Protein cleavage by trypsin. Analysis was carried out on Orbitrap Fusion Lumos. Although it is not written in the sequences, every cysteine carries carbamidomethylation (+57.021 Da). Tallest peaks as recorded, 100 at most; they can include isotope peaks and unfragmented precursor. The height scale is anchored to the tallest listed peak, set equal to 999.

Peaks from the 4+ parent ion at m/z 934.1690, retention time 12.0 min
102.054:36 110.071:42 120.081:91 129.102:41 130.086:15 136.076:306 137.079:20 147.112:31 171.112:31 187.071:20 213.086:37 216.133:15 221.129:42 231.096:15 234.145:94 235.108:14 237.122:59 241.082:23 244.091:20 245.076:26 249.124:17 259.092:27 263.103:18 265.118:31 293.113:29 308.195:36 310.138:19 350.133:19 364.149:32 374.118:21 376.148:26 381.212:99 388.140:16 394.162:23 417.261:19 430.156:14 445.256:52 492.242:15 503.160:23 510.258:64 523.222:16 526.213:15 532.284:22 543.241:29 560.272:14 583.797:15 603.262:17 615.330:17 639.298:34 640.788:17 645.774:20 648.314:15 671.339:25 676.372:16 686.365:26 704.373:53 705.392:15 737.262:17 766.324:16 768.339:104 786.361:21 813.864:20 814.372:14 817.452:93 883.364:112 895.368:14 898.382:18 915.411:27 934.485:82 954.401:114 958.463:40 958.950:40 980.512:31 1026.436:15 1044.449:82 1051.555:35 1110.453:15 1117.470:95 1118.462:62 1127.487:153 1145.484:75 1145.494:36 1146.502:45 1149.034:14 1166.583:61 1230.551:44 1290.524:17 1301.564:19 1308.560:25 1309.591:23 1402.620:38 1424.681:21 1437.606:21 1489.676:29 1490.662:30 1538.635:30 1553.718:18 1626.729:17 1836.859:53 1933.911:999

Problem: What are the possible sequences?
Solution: LGENEKDEETYETFDPPLHSTAIYADEEEFSK, probability 99%

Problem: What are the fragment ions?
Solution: 1933.91: y17+; 136.08: imm Y; 1127.49: b10-H2O+; 954.40: y8+; 883.36: y7+; 768.34: y6+; 381.21: y3+; 1117.47: y9+; 234.15: y2+; 120.08: imm F; 1044.45: b9+; 510.26: y4+; 237.12: internal-TY-CO; 1836.86: y16+; 445.26: internal-PPLH; 1146.50: b10+ isotope; 1230.55: y10+; 221.13: internal-TF-CO; 110.07: imm H; 129.10: y1-H2O+; 958.46: y17-H2O++; 958.95: y17-NH3++; 1402.62: y12+; 213.09: internal-DP; 102.05: imm E; 308.20: internal-PPL; 1145.49: b10+; 639.30: y5+; 364.15: internal-TFD; 171.11: b2+; 147.11: y1+; 265.12: internal-TY; 1538.64: b13+; 543.24: b5+; 1489.68: y13+; 293.11: internal-YE; 259.09: internal-EE; 915.41: b8+; 376.15: internal-ETY-H2O; 245.08: internal-DE; 1308.56: b11+; 671.34: b6+; 241.08: internal-EE-H2O; 394.16: internal-ETY; 503.16: internal-DEEE; 532.28: internal-PPLHS; 374.12: internal-DEE; 1437.61: b12+; 786.36: b7+; 244.09: internal-EN; 187.07: internal-GE; 645.77: b11-H2O++; 137.08: imm Y isotope; 813.86: y14++; 310.14: internal-DPP; 350.13: internal-YAD; 263.10: internal-FD; 898.38: b8-NH3+; 1626.73: y14+; 249.12: internal-TF; 231.10: internal-ET; 1026.44: b9-H2O+; 492.24: y4-H2O+; 526.21: b5-NH3+; 216.13: y2-H2O+; 130.09: y1-NH3+; 430.16: internal-GENE; 814.37: y14++ isotope; 1149.03: y20++; 235.11: internal-YA

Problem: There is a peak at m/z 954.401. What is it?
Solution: m/z 954.401 corresponds to y8+, i.e. the last 8 residues (ADEEEFSK), charge 1+.

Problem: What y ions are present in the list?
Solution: y1, y2, y3, y4, y5, y6, y7, y8, y9, y10, y12, y13, y14, y16, y17 and y20.

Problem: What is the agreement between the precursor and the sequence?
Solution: The m/z should be 934.1692 in theory, so the error is -0.3 ppm.

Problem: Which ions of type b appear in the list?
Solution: b2, b5, b6, b7, b8, b9, b10, b11, b12 and b13.